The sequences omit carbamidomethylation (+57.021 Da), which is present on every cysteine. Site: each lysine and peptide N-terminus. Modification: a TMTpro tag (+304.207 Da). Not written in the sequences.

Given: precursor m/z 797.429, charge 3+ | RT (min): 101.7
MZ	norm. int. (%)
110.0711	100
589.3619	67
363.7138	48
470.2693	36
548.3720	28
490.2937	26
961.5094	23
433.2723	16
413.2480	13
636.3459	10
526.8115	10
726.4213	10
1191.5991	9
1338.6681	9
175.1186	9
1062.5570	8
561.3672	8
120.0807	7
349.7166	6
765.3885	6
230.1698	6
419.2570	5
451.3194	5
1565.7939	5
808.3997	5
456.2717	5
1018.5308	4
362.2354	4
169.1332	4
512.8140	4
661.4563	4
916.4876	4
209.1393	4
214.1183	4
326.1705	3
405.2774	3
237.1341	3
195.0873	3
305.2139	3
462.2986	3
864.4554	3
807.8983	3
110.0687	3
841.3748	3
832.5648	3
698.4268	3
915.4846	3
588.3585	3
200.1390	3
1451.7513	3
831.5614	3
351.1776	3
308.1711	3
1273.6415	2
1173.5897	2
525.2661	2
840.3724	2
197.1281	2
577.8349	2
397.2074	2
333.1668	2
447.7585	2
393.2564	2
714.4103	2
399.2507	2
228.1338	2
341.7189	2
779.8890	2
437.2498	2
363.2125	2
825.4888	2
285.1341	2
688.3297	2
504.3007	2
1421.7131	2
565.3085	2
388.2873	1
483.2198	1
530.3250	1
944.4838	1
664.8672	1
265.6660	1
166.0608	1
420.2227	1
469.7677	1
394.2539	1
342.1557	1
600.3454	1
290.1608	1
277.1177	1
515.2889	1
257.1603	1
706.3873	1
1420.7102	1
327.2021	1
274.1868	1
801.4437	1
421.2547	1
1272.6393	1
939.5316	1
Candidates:
1. NAVHVNLFETPVEAQYVR: 99%
Modifications: only the fixed ones | Chemical formula: C102[13C]7H169N27[15N]2O31 | Cleavages seen: 17 of 17 | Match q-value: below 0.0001 | Organism: Homo sapiens | Observed mass: 2389.265 Da | Order not shown by the fragments: none
Fragment ions:
* 110.0711 = H immonium
* 589.3619 = b3
* 363.7138 = b4++
* 470.2693 = b6++
* 490.2937 = b2
* 961.5094 = y8
* 413.2480 = b5++
* 636.3459 = y5
* 526.8115 = b7++
* 726.4213 = b4
* 1191.5991 = y10
* 1338.6681 = y11
* 175.1186 = y1
* 1062.5570 = y9
* 561.3672 = a3
* 120.0807 = F immonium
* 765.3885 = y6
* 419.2570 = b1
* 1565.7939 = y13
* 169.1332 = int. PV-CO
* 209.1393 = int. VH-CO
* 214.1183 = int. VN
* 326.1705 = int. PVE
* 237.1341 = int. VH
* 305.2139 = intact tag
* 462.2986 = a2
* 864.4554 = y7
* 698.4268 = a4
* 200.1390 = int. NL-CO
* 1451.7513 = y12
* 351.1776 = int. HVN
* 308.1711 = int. AVH
* 1173.5897 = y10-H2O
* 525.2661 = int. PVEAQ
* 197.1281 = int. PV
* 397.2074 = int. PVEA
* 228.1338 = int. NL
* 437.2498 = y3
* 825.4888 = b5
* 688.3297 = int. PVEAQY
* 565.3085 = y4
* 944.4838 = y8-NH3
* 664.8672 = b9++
* 420.2227 = y3-NH3
* 600.3454 = b8++
* 277.1177 = int. FE
* 257.1603 = y2-NH3
* 706.3873 = b10-H2O++
* 327.2021 = int. VNL
* 274.1868 = y2
* 939.5316 = b6
Probable second peptide in the scan: GAPPSSNIEDFHGLLPK, charge 3, m/z 796.44; its peaks: b2 433.2723, y1 451.3194, b3 530.3250, y2 548.3720, y3 661.4563, b5 714.4103, b6 801.4437, y5 831.5614, b7 915.4846, b10 1272.6393

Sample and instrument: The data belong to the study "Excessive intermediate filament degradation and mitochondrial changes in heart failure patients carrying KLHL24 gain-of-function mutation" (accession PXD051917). Species sampled: Homo sapiens. The proteins underwent trypsin digestion. Measured on Orbitrap Exploris 480 (HCD).